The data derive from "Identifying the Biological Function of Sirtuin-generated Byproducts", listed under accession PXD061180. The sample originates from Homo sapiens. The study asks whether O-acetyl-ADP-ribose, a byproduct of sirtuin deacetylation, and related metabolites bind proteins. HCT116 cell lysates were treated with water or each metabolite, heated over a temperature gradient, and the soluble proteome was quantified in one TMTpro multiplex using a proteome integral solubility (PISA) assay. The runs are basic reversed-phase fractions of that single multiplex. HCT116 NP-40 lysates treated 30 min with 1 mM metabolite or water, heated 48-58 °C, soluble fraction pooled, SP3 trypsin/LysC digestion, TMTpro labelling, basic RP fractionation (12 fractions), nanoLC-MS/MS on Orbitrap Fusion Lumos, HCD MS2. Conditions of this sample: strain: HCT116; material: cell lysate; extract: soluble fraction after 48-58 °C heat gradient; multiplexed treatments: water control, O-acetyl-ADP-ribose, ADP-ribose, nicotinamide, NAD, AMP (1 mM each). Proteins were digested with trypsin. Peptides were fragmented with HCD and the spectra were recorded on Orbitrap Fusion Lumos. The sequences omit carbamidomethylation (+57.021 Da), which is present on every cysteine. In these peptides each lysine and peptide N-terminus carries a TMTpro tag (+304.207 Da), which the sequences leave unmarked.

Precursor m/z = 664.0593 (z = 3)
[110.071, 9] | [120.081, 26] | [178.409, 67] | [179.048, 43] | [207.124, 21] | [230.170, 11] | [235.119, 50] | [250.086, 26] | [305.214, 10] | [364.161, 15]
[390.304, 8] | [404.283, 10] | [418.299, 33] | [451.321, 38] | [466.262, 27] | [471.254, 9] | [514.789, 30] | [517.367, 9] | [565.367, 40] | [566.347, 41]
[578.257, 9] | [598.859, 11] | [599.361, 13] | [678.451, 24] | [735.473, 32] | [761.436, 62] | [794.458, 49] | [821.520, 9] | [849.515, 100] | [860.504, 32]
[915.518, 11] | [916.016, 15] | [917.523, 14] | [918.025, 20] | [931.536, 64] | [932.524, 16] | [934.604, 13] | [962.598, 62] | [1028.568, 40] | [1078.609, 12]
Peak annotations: 110.07 (imm. H) | 120.08 (imm. F) | 207.12 (int PH-CO) | 235.12 (int PH) | 305.21 (tag ion) | 364.16 (int PHE) | 390.30 (a1) | 418.30 (b1) | 451.32 (y1) | 466.26 (y5^2) | 514.79 (y6^2) | 565.37 (b2) | 566.35 (y2) | 578.26 (int PHEVD) | 598.86 (b8^2) | 599.36 (b8^2+i) | 678.45 (b3) | 735.47 (b4) | 794.46 (y4) | 821.52 (a5) | 849.52 (b5) | 934.60 (a6) | 962.60 (b6) | 1028.57 (y6)
Hits:
* LFIGNLPHEVDK, probability 99%
PTMs: only the fixed ones | Calculated mass: 1989.1544 Da | Precursor mass error: +0.8 ppm | Share of listed intensity explained: 63% | Protein: Ras GTPase-activating protein-binding protein 1 (G3BP1, Q13283) | Position in protein: 342-353 | Organism: Homo sapiens | Precursor neutral mass: 1989.156 Da | Specificity: one end was not made by the enzyme